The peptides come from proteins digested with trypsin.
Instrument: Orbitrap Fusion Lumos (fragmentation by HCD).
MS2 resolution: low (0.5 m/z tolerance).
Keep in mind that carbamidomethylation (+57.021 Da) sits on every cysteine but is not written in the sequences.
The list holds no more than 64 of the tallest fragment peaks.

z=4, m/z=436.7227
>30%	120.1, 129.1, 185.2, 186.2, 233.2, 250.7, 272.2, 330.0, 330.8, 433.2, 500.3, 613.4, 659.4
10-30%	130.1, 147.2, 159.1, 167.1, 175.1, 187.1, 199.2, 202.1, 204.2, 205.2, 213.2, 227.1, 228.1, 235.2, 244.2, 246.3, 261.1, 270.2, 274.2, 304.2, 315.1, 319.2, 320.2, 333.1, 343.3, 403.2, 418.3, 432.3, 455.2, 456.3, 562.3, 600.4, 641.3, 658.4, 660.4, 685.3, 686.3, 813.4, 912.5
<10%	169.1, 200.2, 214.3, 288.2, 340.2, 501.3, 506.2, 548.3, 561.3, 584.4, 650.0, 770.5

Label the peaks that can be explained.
{"175.1": "y(1)", "304.2": "y(2)", "315.1": "b(3)-H2O", "333.1": "b(3)", "343.3": "y(5)²⁺", "433.2": "y(3)", "506.2": "y(8)²⁺", "548.3": "y(4)", "600.4": "y(10)²⁺", "650.0": "y(11)²⁺", "685.3": "y(5)", "686.3": "y(5) M+1", "813.4": "y(6)", "912.5": "y(7)"}

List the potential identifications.
  MSNLVTSVVKHDEER (high)

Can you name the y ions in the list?
y1, y2, y3, y4, y5, y6, y7, y8, y10 and y11.

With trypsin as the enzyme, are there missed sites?
missed=1; after K10.

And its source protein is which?
Ribosome-binding factor A (rbfA, P0A7G4), residues 109 to 123.

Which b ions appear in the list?
b3.